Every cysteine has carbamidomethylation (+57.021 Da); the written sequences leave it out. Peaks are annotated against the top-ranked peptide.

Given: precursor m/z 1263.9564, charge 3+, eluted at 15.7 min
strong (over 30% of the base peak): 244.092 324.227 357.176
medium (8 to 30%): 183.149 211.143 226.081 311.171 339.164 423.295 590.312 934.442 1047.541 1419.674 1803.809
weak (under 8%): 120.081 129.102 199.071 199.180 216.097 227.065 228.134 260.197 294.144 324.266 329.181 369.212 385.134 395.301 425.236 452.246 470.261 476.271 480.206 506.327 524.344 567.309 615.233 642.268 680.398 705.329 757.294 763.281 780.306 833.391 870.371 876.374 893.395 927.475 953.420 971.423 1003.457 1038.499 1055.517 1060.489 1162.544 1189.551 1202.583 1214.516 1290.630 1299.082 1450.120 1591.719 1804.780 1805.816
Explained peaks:
260.197,y2 +LK
476.271,y4 +SE
590.312,y5 +N
705.329,y6 +D
833.391,y7 +Q
934.442,y8 +T
1047.541,y9 +I
1162.544,y10 +D
1290.630,y11 +K
1419.674,y12 +E
1591.719,y14 +GD
1803.809,y16 +PD
1003.457,y18^2+ +TT
244.092,b2 +EN
357.176,b3 +I
470.261,b4 +I
567.309,b5 +P
680.398,b6 +L
129.102,y1-H2O
893.395,y16-H2O^2+
226.081,b2-H2O
227.065,b2-NH3
339.164,b3-H2O
452.246,b4-H2O
216.097,a2
329.181,a3
183.149,int(IP-CO)
211.143,int(IP)
228.134,int(NI)
324.227,int(IIP)
385.134,int(PDGD)
423.295,int(PLLV)
524.344,int(PLLVT)
642.268,int(PDGDEK)
120.081,immonium F
Candidates, best first: {"ENIIPLLVTSNSDQFLTTPDGDEKDITQDNSELK": "very high"}
Elemental formula: C162H261N41O63; Theoretical neutral mass: 3788.8480 Da; Precursor mass error: -0.2 ppm; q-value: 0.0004; Observed mass: 3788.847 Da; Order taken from the database: E1-N2, L7-L16, P19-D20, G21-D22, S31-E32, L33-K34

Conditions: Protein cleavage by trypsin. Data were collected on Orbitrap Fusion Lumos.